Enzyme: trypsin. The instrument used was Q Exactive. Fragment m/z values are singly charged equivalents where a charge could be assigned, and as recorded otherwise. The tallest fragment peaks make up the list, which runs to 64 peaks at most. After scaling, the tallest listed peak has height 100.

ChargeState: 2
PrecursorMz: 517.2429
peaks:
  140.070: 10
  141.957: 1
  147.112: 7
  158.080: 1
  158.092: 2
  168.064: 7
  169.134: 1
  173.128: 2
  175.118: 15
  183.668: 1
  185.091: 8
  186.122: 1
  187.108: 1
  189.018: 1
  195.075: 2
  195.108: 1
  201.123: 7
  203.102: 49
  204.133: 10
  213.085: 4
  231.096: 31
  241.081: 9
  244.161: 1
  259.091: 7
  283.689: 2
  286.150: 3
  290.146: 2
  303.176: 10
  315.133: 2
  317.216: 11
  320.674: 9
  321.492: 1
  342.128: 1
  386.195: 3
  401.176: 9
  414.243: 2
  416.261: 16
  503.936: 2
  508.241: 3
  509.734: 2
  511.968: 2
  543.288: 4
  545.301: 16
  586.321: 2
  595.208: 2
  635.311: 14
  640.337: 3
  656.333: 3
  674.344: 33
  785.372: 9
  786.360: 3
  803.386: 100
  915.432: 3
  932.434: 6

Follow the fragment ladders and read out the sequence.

Precursor: m/z 517.2429; charge: 2+; neutral mass: 1032.471 Da.

We read the y series from the C-terminus, starting from water plus a proton (19.018):
y1 175.118: +156.100 = R
y2 303.176: +128.058 = Q
y3 416.261: +113.085 = L/I
y4 545.301: +129.040 = E
y5 674.344: +129.043 = E
y6 803.386: +129.042 = E
y7 932.434: +129.048 = E
Step from the final y ion to the whole peptide (MH+): 101.04 = T

Matched peptide: TEEEELQR. Calculated mass: 1032.472 Da. These steps cannot tell L from I.

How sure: 0.99
Assigned peaks:
| m/z | ion |
|---|---|
| 803.386 | y6 |
| 203.102 | a2 |
| 674.344 | y5 |
| 231.096 | b2 |
| 416.261 | y3 |
| 545.301 | y4 |
| 175.118 | y1 |
| 303.176 | y2 |
| 241.081 | internal-EE-H2O |
| 785.372 | y6-H2O |
| 259.091 | internal-EE |
| 932.434 | y7 |
| 213.085 | b2-H2O |
| 286.150 | y2-NH3 |
| 656.333 | y5-H2O |
| 786.360 | y6-NH3 |
| 508.241 | p-H2O++ |
| 158.092 | y1-NH3 |
| 342.128 | b3-H2O |